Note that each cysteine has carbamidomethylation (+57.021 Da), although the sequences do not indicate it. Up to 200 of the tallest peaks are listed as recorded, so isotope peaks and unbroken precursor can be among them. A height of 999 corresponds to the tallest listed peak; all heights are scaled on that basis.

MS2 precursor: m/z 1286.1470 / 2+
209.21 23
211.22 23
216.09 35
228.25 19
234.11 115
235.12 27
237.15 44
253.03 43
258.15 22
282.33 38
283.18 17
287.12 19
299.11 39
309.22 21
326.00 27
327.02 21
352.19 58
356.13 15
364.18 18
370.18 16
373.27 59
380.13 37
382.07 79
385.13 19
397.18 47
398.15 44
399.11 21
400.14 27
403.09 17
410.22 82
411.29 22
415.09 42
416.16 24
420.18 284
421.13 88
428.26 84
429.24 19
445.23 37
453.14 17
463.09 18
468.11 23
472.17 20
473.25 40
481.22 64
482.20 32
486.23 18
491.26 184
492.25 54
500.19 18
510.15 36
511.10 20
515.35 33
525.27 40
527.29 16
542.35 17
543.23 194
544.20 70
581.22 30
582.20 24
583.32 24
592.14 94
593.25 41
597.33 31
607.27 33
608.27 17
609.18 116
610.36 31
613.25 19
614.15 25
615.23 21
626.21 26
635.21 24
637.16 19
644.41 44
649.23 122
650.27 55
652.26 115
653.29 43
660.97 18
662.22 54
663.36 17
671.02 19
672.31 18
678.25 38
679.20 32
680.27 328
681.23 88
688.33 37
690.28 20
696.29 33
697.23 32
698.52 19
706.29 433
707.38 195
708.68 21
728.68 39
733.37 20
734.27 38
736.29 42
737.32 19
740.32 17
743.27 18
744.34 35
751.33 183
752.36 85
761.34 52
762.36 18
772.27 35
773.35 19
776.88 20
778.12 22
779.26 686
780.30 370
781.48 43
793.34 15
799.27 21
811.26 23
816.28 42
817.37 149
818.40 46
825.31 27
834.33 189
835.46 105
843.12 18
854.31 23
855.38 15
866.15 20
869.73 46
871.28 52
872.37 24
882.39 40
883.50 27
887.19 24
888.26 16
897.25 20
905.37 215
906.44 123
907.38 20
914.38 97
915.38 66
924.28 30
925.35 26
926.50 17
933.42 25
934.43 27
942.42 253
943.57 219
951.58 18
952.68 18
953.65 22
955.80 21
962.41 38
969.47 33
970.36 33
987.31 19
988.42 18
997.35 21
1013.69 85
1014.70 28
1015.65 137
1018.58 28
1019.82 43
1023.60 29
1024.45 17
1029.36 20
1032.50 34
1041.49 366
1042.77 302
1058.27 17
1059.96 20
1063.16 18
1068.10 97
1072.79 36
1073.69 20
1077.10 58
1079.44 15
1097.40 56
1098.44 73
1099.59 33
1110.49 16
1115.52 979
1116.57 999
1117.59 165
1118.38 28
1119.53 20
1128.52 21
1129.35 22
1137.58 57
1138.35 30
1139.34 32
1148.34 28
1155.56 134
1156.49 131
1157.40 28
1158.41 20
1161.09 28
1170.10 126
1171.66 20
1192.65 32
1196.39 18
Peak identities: 234.11 y2 +SK, 420.18 y3 +W, 491.26 y4 +A, 592.14 y5 +T, 649.23 y6 +G, 706.29 y7 +G, 834.33 y8 +Q, 905.37 y9 +A, 1115.52 y11 +PL, 299.11 b3 +AVK, 428.26 b4 +E, 543.23 b5 +D, 680.27 b6 +H, 779.26 b7 +V, 942.42 b8 +Y, 1041.49 b9 +V, 1155.56 b10 +N, 216.09 y2-H2O, 688.33 y7-H2O, 817.37 y8-NH3, 410.22 b4-H2O, 525.27 b5-H2O, 662.22 b6-H2O, 761.34 b7-H2O, 652.26 a6, 751.33 a7, 914.38 a8, 421.13 y3 isotope, 429.24 b4 isotope, 492.25 y4 isotope, 544.20 b5 isotope, 593.25 y5 isotope, 650.27 y6 isotope, 663.36 b6-H2O isotope, 681.23 b6 isotope, 707.38 y7 isotope, 780.30 b7 isotope, 818.40 y8-NH3 isotope, 835.46 y8 isotope, 906.44 y9 isotope
Candidate sequences: {"AVKEDHVYVNSVDPLAQGGTAWSK": 0.99}
Molecular formula: C114H175N31O37
Explained intensity: 51%
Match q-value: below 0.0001
Source protein: Iron-uptake system-binding protein (feuA, P40409)
Taxon: Bacillus subtilis
Precursor neutral mass: 2570.279 Da

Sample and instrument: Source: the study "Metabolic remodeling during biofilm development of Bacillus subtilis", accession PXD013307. The specimen is from Bacillus subtilis subsp. subtilis NCIB 3610 = ATCC 6051 = DSM 10. Experimental condition: strain: NCIB 3610; material: pellicle biofilm cells; time: 28 h. The digest was prepared with trypsin. Ion dissociation was performed by HCD. Fragment masses are of low resolution, good to about 0.5 m/z.